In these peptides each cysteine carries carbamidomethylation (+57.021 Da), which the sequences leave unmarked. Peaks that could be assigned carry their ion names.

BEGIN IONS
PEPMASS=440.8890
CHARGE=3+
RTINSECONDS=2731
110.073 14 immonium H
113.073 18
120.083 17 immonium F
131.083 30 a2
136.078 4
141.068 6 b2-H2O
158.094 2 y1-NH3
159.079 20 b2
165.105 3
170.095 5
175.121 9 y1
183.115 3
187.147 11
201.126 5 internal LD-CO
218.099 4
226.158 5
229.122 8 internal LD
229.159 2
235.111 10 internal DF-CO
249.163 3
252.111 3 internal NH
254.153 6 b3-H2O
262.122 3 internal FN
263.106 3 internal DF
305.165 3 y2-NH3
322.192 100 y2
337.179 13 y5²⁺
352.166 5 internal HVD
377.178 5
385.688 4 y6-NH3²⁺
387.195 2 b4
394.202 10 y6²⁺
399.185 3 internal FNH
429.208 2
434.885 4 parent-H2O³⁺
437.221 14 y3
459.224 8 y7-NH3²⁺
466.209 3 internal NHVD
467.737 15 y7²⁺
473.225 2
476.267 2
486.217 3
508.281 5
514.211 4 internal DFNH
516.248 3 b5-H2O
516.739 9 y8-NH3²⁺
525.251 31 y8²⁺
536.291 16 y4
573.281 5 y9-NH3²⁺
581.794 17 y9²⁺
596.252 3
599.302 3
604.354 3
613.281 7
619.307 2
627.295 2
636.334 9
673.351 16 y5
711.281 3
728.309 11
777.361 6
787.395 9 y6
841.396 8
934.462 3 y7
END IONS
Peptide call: GTLDFNHVDFR
Probability: 99%
Modified residues: none | Precursor mass error: +14.6 ppm | Matched intensity: 76% | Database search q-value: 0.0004 | Residues the ladder does not order: G1-T2

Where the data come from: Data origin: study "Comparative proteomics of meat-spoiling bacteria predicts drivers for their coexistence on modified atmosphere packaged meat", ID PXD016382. The proteins underwent trypsin digestion. Instrument: Q Exactive HF-X, HCD.